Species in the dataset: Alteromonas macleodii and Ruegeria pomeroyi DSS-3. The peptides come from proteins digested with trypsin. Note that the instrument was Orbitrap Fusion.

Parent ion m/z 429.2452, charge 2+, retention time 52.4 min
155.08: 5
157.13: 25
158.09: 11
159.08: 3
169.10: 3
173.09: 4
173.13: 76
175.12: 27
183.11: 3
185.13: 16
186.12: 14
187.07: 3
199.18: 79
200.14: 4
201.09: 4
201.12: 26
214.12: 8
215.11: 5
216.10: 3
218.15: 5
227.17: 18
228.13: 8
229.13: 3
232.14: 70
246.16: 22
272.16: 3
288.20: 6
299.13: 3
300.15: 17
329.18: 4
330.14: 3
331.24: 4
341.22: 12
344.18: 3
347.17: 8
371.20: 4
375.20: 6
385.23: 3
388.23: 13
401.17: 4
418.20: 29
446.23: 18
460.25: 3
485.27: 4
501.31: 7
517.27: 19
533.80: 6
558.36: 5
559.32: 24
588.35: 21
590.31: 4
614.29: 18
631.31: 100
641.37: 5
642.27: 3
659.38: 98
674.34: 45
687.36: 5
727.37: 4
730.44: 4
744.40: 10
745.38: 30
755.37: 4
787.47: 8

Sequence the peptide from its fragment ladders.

Precursor m/z 429.2452 at 2+ works out to 856.476 Da neutral mass.

For the y series, read from the C-terminus and start from water plus a proton (19.018):
y1 175.12: +156.10 = R
y2 232.14: +57.02 = G
y3 347.17: +115.03 = D
y4 418.20: +71.03 = A
y5 517.27: +99.07 = V
y6 631.31: +114.04 = N
y7 744.40: +113.09 = L/I
From the final y ion to the full peptide (MH+): 113.08 = L/I

b ladder, starting at 1.007 for a proton, read from the N-terminus:
b2 227.17: +226.16 = possibly L/I + L/I
b3 341.22: +114.05 = N

The peptide that matches is LINVADGR, with a calculated mass of 856.477 Da. The masses do not tell L from I, so that choice is not read from the ladders.

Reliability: 99%
Peak assignments: y1 at 175.12, y2 at 232.14, y3 at 347.17, y4 at 418.20, y5 at 517.27, y6 at 631.31, y7 at 744.40, b2 at 227.17, b3 at 341.22, y1-NH3 at 158.09, y2-NH3 at 215.11, y3-NH3 at 330.14, y4-NH3 at 401.17, y6-NH3 at 614.29, y7-NH3 at 727.37, a2 at 199.18, int(AD-CO) at 159.08, int(NV-CO) at 186.12, int(AD) at 187.07, int(IN-CO) at 200.14, int(NV) at 214.12, int(IN) at 228.13
Apparently also in the isolation window: LADLAEAR (2+, m/z 429.74): b2 at 185.13, y2 at 246.16, b3 at 300.15, y3 at 375.20, y4 at 446.23, y5 at 559.32, y6 at 674.34, y7 at 745.38